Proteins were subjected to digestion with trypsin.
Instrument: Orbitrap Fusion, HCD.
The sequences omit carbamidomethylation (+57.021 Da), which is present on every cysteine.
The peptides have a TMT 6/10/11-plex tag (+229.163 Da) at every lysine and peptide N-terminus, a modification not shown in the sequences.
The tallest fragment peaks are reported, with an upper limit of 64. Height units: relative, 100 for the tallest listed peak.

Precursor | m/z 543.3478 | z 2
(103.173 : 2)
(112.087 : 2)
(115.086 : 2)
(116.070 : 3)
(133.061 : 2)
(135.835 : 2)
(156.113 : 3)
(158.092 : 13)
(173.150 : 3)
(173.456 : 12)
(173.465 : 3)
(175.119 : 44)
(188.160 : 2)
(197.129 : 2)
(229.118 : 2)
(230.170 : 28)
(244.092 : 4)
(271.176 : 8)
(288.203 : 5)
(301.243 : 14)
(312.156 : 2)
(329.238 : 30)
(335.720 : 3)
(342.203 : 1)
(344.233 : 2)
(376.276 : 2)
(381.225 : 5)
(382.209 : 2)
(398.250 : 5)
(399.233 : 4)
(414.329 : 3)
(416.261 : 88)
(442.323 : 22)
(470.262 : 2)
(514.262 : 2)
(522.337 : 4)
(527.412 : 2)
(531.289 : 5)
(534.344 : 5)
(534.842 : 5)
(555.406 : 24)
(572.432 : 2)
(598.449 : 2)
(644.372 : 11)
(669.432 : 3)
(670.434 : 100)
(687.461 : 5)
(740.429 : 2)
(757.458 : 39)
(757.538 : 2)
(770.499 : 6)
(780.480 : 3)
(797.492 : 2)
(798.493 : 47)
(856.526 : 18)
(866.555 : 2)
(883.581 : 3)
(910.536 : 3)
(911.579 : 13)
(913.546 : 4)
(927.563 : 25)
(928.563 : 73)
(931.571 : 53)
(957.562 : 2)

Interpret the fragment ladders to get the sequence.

The precursor appears at m/z 543.3478 with charge 2+; its neutral mass is 1084.681 Da.

y fragments, read from the C-terminus, starting with one water and one proton (19.018):
y1 175.119: +156.101 = R
y2 288.203: +113.084 = L/I
y3 416.261: +128.058 = Q
y4 531.289: +115.028 = D
y5 644.372: +113.083 = L/I
y6 757.458: +113.086 = L/I
Delta (MH+ - last y): 328.23 = V with the terminal +229.16

From the N-terminus, the b series, with one proton (1.007) as its origin:
b1 329.238: +328.231 = V with the terminal +229.16
b2 442.323: +113.085 = L/I
b3 555.406: +113.083 = L/I
b4 670.434: +115.028 = D
b5 798.493: +128.059 = Q
b6 911.579: +113.086 = L/I
End of the b ladder to MH+ - H2O: 156.10 = R

The peptide in the match is VLLDQLR, at 1084.681 Da by calculation. Note that the steps do not separate L from I.

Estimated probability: 0.99
Peak identities: b4 = 670.434 | y3 = 416.261 | b5 = 798.493 | y1 = 175.119 | y6 = 757.458 | b1 = 329.238 | cleaved tag = 230.170 | b3 = 555.406 | b2 = 442.323 | a1 = 301.243 | y1-NH3 = 158.092 | b6 = 911.579 | y5 = 644.372 | y2-NH3 = 271.176 | a5 = 770.499 | precursor-H2O++ M+1 = 534.842 | y2 = 288.203 | precursor-H2O++ = 534.344 | y4 = 531.289 | y3-H2O = 398.250 | y3-NH3 = 399.233 | DQ internal = 244.092 | a6 = 883.581 | b5-H2O = 780.480 | a2 = 414.329 | LD internal = 229.118 | y4-NH3 = 514.262 | a3 = 527.412 | LLDQ internal = 470.262 | Imm-R-NH3 = 112.087 | y6-NH3 = 740.429 | LLD internal = 342.203